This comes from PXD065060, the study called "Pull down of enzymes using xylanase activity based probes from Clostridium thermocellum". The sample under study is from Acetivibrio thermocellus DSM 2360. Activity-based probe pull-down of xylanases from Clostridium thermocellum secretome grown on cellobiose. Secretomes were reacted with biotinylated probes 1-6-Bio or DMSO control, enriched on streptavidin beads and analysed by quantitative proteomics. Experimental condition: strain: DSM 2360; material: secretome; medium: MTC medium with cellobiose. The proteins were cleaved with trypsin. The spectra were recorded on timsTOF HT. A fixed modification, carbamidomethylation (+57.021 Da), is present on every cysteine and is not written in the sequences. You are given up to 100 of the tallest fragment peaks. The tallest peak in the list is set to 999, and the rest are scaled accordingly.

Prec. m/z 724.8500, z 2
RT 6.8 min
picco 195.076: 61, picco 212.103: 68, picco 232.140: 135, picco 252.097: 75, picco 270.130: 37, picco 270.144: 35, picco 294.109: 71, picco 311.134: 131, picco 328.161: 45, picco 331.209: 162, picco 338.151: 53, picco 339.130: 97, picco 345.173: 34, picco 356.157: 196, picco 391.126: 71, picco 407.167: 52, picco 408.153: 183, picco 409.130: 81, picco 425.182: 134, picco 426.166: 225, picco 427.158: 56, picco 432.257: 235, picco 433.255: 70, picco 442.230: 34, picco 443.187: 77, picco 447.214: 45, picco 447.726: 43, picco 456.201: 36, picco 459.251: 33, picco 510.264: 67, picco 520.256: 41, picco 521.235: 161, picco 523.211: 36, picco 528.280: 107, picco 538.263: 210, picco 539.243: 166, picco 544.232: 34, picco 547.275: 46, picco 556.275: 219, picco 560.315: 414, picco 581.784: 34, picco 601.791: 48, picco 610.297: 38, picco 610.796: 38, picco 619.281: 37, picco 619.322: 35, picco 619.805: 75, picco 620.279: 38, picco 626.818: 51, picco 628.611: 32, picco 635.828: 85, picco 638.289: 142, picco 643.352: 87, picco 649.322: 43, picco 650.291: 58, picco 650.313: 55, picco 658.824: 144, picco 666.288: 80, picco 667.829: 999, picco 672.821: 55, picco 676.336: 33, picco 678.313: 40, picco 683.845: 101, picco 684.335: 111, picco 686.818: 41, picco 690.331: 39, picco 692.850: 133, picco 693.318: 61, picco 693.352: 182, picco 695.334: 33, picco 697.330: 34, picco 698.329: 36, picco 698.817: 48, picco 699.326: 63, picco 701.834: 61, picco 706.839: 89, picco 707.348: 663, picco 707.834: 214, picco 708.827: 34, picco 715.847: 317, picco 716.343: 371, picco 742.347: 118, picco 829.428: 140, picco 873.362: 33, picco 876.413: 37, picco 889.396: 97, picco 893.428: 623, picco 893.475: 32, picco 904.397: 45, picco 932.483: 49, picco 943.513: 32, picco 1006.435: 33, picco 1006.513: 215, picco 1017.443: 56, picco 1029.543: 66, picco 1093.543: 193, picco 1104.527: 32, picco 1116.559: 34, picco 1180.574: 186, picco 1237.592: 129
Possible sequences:
* NPGSSLWM(ox)QTVGR (very strong)
PTMs: oxidation on M8; Monoisotopic mass: 1447.6878 Da; Precursor mass error: -1.6 ppm; Bond coverage: 11 of 12; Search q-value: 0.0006
Peak identities: 195.076 = b2-NH3, 212.103 = b2, 232.140 = y2, 252.097 = b3-NH3, 328.161 = a4, 331.209 = y3, 339.130 = b4-NH3, 345.173 = y6-H2O++, 356.157 = b4, 425.182 = b5-H2O, 426.166 = b5-NH3, 432.257 = y4, 442.230 = int. PGSSL, 443.187 = b5, 447.214 = y7++, 528.280 = a6, 538.263 = b6-H2O, 539.243 = b6-NH3, 547.275 = y9++, 556.275 = b6, 560.315 = y5, 581.784 = y10-H2O++, 610.297 = y11-H2O++, 610.796 = y11-H2O++ isotope, 635.828 = y12-CH4SO++, 643.352 = y6-CH4SO, 658.824 = y12-H2O++, 667.829 = y12++, 692.850 = precursor-CH4SO++, 693.352 = precursor-CH4SO++ isotope, 707.348 = y6, 715.847 = precursor-H2O++, 716.343 = precursor-NH3++, 742.347 = b7, 829.428 = y7-CH4SO, 893.428 = y7, 1006.513 = y8, 1017.443 = b9, 1029.543 = y9-CH4SO, 1093.543 = y9, 1180.574 = y10, 1237.592 = y11